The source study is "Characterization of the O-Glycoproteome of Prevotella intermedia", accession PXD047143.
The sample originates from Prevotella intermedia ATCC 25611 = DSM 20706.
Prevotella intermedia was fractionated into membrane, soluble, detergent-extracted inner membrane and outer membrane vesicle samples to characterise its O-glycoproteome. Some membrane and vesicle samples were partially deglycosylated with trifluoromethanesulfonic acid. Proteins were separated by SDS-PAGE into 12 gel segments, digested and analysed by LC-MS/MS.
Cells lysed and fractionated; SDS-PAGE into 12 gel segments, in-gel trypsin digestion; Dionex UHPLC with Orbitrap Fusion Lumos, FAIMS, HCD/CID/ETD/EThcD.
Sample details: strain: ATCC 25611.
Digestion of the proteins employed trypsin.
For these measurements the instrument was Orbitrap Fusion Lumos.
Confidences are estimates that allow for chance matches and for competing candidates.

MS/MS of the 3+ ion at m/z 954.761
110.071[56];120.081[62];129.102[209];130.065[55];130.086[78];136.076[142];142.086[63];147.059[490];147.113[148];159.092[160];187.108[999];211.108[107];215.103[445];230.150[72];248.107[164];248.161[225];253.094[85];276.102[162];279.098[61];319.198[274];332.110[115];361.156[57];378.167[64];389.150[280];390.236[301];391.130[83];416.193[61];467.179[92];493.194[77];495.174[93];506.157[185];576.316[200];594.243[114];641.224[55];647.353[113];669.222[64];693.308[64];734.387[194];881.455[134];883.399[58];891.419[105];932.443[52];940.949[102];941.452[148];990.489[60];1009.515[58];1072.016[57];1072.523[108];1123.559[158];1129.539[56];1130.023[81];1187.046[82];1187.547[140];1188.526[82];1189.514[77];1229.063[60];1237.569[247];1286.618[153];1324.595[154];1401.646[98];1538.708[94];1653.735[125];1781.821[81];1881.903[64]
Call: [Carbamyl]-DVMTDDYVVKDHDYNQFSAWAATK [weak]
Neutral mass: 2861.261 Da
Labelled peaks: 110.07 [immonium H]; 120.08 [immonium F]; 129.10 [y1-H2O]; 130.09 [y1-NH3]; 136.08 [immonium Y]; 147.11 [y1]; 159.09 [immonium W]; 187.11 [y4-NH3^2+]; 230.15 [y2-H2O]; 248.16 [y2]; 253.09 [int(DH)]; 279.10 [int(DY)]; 319.20 [y3]; 332.11 [int(TDD)]; 361.16 [a3]; 378.17 [int(DYV)]; 389.15 [b3]; 390.24 [y4]; 416.19 [int(SAWA)]; 493.19 [int(DDYV)]; 495.17 [int(TDDY)]; 576.32 [y5]; 647.35 [y6]; 734.39 [y7]; 881.46 [y8]; 891.42 [y15^2+]; 932.44 [y16-NH3^2+]; 940.95 [y16^2+]; 941.45 [y16^2+ 13C]; 990.49 [y17^2+]; 1009.52 [y9]; 1072.02 [y18^2+]; 1072.52 [y18^2+ 13C]; 1123.56 [y10]; 1129.54 [y19^2+]; 1187.05 [y20^2+]; 1187.55 [y20^2+ 13C]; 1229.06 [y21-NH3^2+]; 1237.57 [y21^2+]; 1286.62 [y11]; 1401.65 [y12]; 1538.71 [y13]; 1653.74 [y14]; 1781.82 [y15]